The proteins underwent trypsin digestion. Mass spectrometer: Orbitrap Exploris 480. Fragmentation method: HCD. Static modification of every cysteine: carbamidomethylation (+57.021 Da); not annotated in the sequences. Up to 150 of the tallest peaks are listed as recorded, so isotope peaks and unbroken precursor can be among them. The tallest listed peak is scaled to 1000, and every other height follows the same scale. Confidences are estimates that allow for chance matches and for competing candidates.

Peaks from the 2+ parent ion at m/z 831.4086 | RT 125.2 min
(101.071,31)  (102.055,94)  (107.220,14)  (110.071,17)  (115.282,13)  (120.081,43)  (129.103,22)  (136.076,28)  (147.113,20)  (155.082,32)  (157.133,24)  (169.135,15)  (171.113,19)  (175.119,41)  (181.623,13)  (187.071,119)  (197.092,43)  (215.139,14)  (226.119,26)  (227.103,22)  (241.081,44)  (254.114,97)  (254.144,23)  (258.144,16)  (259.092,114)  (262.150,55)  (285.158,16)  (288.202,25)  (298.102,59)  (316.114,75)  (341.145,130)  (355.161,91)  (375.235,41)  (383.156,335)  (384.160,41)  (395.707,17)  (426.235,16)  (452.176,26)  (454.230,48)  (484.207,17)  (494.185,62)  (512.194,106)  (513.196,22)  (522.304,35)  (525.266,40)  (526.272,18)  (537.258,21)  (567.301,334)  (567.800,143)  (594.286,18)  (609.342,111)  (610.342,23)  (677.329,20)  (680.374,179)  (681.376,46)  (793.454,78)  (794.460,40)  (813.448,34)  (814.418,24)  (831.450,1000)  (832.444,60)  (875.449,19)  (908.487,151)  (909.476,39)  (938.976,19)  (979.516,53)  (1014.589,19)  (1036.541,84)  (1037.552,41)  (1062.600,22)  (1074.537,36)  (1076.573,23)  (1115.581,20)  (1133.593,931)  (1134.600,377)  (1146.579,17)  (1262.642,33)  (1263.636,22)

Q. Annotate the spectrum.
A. 1133.593 y11, 1134.600 y11 iso1, 383.156 b4-NH3, 567.301 y11++, 680.374 y6, 908.487 y8, 567.800 y11++ iso1, 341.145 internal PGAD, 187.071 internal GE, 259.092 internal EE, 609.342 y5, 512.194 b5-NH3, 254.114 b3-NH3, 102.055 immonium E, 355.161 internal EPGA, 1036.541 y10, 793.454 y7, 316.114 internal GEE, 298.102 internal GEE-H2O, 262.150 y2, 979.516 y9, 454.230 internal PGADI, 681.376 y6 iso1, 241.081 internal EE-H2O, 197.092 b2-NH3, 120.081 immonium F, 175.119 y1, 375.235 y3, 1037.552 y10 iso1, 384.160 b4-NH3 iso1, 525.266 internal PGADIA, 794.460 y7 iso1, 522.304 y4, 1262.642 y12, 155.082 internal PG, 226.119 internal PGA, 610.342 y5 iso1, 1263.636 y12 iso1, 227.103 internal EP, 513.196 b5-NH3 iso1, 1115.581 y11-H2O, 526.272 internal PGADIA iso1

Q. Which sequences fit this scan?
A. VNGEEPGADIASFLSR [99%]

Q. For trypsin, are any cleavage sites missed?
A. It has none.

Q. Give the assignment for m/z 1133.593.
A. m/z: 1133.593 | Ion: y11 | Description: the last 11 residues (PGADIASFLSR), charge 1+

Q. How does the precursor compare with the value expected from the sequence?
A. The calculated value is m/z 831.4101, and the resulting error is -1.8 ppm.

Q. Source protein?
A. Universal stress related protein (RL1868, Q1MI48, Rhizobium johnstonii), residues 195 to 210; it is shared, with other genes numbering 6.